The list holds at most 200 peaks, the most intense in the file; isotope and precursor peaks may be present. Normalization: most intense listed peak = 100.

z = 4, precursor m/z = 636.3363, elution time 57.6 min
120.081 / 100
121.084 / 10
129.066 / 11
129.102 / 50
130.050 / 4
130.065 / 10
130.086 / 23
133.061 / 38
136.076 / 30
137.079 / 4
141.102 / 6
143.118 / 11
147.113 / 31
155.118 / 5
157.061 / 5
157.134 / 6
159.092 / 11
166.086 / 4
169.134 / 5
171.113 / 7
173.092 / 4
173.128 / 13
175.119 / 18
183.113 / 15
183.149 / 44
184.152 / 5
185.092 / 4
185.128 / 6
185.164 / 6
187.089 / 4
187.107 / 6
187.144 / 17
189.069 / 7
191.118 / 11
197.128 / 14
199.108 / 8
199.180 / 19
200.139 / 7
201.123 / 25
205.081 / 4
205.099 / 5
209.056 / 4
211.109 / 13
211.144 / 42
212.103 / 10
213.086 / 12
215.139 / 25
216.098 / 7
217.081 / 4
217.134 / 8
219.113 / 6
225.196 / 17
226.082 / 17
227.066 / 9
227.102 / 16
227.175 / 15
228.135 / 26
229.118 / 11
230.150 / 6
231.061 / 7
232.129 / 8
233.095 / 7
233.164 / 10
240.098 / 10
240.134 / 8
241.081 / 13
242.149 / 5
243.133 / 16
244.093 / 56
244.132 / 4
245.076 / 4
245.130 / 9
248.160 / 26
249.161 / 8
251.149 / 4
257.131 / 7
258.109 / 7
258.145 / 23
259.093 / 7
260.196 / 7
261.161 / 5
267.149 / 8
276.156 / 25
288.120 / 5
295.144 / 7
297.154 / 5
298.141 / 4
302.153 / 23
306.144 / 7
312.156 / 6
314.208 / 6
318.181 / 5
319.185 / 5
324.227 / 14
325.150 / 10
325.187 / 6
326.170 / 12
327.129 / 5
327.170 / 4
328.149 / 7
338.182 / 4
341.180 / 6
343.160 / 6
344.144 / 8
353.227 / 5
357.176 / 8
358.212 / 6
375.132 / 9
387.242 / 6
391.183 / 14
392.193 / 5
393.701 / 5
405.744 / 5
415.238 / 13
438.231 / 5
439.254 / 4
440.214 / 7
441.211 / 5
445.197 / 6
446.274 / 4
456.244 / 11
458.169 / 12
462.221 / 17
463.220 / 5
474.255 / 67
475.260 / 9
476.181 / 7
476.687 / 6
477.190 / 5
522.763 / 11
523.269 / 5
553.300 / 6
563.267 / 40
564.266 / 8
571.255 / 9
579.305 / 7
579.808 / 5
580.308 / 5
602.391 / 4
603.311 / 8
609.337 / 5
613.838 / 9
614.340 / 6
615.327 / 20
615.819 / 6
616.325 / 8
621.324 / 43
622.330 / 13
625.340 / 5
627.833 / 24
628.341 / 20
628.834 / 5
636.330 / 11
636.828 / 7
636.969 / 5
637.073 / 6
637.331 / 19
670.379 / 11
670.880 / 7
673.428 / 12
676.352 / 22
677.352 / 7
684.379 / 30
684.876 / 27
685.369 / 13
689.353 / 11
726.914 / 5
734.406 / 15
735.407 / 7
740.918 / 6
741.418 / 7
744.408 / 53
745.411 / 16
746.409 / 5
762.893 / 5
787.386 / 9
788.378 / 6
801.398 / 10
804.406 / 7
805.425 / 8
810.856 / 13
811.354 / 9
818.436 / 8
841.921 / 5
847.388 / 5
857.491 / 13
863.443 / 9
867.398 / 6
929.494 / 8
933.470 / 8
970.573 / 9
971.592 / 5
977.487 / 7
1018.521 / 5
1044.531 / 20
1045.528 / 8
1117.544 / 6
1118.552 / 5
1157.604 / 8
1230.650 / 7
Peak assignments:
120.081 F immonium
121.084 F immonium isotope
129.102 y1-H2O
130.086 y1-NH3
147.113 y1
159.092 W immonium
187.089 y3-H2O(2+)
258.145 y2-H2O
276.156 y2
288.120 internal-TAD
324.227 internal-PLI
326.170 internal-DPL
341.180 internal-KDP
353.227 b3
391.183 y3
392.193 b6-H2O(2+)
393.701 y7-H2O(2+)
439.254 internal-DPLI
445.197 y4-NH3
456.244 b7-H2O(2+)
462.221 y4
463.220 y4 isotope
522.763 b8(2+)
523.269 b8(2+) isotope
563.267 y5
564.266 y5 isotope
615.327 b5
616.325 b5 isotope
627.833 b10(2+)
628.341 b10(2+) isotope
676.352 y6
677.352 y6 isotope
684.379 b11(2+)
684.876 b11(2+) isotope
740.918 b12(2+)
741.418 b12(2+) isotope
787.386 y7-NH3
801.398 b6
804.406 y7
805.425 b13(2+)
929.494 b7
933.470 y8
1044.531 b8
1045.528 b8 isotope
Proposed peptides: {"RPVFDWKDPLILEEQLTADEK": "98%"}
PTMs: none; Formula: C116H180N28O36; Theoretical neutral mass: 2541.3115 Da; Precursor mass error: +1.8 ppm; Matched intensity: 30%; Source protein: Glutaryl-CoA dehydrogenase, mitochondrial (Gcdh, Q60759); Species: Mus musculus; Peptide ends: one end was not made by the enzyme; Order not shown by the fragments: R1-V3, F4-D5, P9-L10

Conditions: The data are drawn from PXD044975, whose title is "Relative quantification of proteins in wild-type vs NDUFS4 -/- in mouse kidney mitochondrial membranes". The sample material stems from Mus musculus. Sample conditions: material: kidney mitochondrial membranes; genotype: wild type; health: healthy; time: age 4-5 weeks. Digested with trypsin. Fragment spectra were generated by HCD and measured on Q Exactive HF.